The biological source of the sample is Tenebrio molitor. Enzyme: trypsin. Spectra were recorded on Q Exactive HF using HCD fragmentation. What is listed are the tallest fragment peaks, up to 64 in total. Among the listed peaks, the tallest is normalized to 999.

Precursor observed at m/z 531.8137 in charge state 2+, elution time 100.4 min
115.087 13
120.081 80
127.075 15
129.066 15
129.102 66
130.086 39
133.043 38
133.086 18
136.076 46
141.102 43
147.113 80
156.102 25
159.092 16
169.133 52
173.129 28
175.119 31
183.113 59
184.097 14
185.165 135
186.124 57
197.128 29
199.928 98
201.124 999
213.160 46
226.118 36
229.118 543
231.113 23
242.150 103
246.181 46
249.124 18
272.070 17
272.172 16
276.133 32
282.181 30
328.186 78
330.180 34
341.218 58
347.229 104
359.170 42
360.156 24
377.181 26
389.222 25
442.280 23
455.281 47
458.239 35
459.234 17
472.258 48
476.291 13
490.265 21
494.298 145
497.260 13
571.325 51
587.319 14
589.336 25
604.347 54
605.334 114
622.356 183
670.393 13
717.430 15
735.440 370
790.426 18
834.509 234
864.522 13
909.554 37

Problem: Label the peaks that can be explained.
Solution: 120.08 -> imm. F, 129.10 -> y1-H2O+, 130.09 -> y1-NH3+, 147.11 -> y1+, 185.17 -> int LV-CO, 201.12 -> a2+, 213.16 -> int LV, 229.12 -> b2+, 231.11 -> int FT-H2O, 242.15 -> int IQ, 246.18 -> y2+, 249.12 -> int FT, 276.13 -> int QF, 328.19 -> b3+, 341.22 -> int VIQ, 347.23 -> y3+, 359.17 -> int QFT-H2O, 377.18 -> int QFT, 476.29 -> y4-H2O+, 490.27 -> int IQFT, 494.30 -> y4+, 604.35 -> y5-H2O+, 605.33 -> y5-NH3+, 622.36 -> y5+, 717.43 -> y6-H2O+, 735.44 -> y6+, 834.51 -> y7+

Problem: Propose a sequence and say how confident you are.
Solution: DLVIQFTVK
Conf.: 0.99

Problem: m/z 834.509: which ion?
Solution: Ion: y7+. m/z: 834.509. Corresponds to the last 7 residues (VIQFTVK), charge 1+.

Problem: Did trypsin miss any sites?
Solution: Missed cleavages: none.